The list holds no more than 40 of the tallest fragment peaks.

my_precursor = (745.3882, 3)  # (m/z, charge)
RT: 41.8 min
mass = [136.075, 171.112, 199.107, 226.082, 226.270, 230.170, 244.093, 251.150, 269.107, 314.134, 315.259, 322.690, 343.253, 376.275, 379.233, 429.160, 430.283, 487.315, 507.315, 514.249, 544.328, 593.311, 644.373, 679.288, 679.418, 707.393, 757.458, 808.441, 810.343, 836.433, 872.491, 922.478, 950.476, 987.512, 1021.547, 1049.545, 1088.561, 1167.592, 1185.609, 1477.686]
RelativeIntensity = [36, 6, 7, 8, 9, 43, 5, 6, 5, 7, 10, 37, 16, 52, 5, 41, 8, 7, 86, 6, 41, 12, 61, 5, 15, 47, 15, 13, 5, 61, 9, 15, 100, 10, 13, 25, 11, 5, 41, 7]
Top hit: [+229.1629]-ISGGYENVPTDDIHMK[+229.1629] [0.99]
Modified residues: a TMT 6/10/11-plex tag on the N-terminus and a TMT 6/10/11-plex tag on K16 | Theoretical neutral mass: 2233.1455 Da | Error: -1.2 ppm | Bond coverage: 14 of 15 | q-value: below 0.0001 | Precursor neutral mass: 2233.143 Da | Order taken from the database: none
Annotated peaks:
y1	376.275
y2	507.315
y3	644.373
y3 2+	322.690
y4	757.458
y4 2+	379.233
y5	872.491
y6	987.512
y7	1088.561
y8	1185.609
y8 2+	593.311
b1	343.253
b2	430.283
b4	544.328
b5	707.393
b6	836.433
b7	950.476
b8	1049.545
b12	1477.686
y8-H2O	1167.592
a1	315.259
a6	808.441
a7	922.478
a8	1021.547
internal PT-CO	171.112
internal PT	199.107
internal EN-H2O	226.082
internal EN	244.093
internal IH	251.150
internal HM	269.107
internal PTD	314.134
internal PTDD	429.160
imm. Y	136.075
tag ion	230.170

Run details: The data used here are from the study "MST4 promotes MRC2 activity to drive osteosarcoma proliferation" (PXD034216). Species of origin: Homo sapiens. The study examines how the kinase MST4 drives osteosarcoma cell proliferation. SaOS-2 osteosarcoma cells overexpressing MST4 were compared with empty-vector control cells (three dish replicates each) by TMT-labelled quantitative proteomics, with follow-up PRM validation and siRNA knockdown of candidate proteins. Protein cleavage by trypsin. Recorded with HCD fragmentation (instrument: Orbitrap Fusion).